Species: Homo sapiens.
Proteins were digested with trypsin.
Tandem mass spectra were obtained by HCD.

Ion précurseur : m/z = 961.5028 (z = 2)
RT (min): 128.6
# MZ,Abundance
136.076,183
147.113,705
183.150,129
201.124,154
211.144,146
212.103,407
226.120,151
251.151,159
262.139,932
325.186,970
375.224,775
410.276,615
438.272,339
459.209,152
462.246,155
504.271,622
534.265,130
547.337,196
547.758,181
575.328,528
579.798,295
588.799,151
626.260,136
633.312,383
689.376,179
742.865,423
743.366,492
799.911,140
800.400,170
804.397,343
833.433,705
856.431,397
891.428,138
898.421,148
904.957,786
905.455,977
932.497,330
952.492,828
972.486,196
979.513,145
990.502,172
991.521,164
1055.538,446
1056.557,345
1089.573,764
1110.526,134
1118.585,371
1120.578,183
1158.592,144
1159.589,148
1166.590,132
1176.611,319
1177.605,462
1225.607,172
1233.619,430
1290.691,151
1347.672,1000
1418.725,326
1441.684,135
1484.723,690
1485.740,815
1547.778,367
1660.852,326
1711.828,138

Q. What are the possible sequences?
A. LPNLHNDSVVSLEEIDK
How sure: 0.99

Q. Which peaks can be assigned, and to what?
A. {"y1 +K": 147.113, "y2 +D": 262.139, "y3 +I": 375.224, "y4 +E": 504.271, "y5 +E": 633.312, "y7 +SL": 833.433, "y8 +V": 932.497, "y10 +SV": 1118.585, "y11 +D": 1233.619, "y12 +N": 1347.672, "y13 +H": 1484.723, "y13^2": 742.865, "y15 +NL": 1711.828, "y15^2": 856.431, "y16^2 +P": 904.957, "b2 +LP": 211.144, "b3 +N": 325.186, "b4 +L": 438.272, "b5 +H": 575.328, "b6 +N": 689.376, "b7 +D": 804.397, "b8 +S": 891.428, "b9 +V": 990.502, "b10 +V": 1089.573, "b11 +S": 1176.611, "b11^2": 588.799, "b13 +LE": 1418.725, "b14 +E": 1547.778, "b15 +I": 1660.852, "b9-18": 972.486, "b11-18": 1158.592, "b11-17": 1159.589, "b11-18^2": 579.798, "a2": 183.150, "a4": 410.276, "a5": 547.337, "prec-18^2": 952.492, "int(SL)": 201.124, "int(PN)": 212.103, "int(LH)": 251.151, "int(SLEE)": 459.209, "int(PNLH)": 462.246, "y13^2 13C": 743.366, "y16^2 13C": 905.455, "b11 13C": 1177.605}

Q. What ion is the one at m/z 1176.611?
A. That's b11 at m/z 1176.611, in other words the first 11 residues (LPNLHNDSVVS), charge 1+.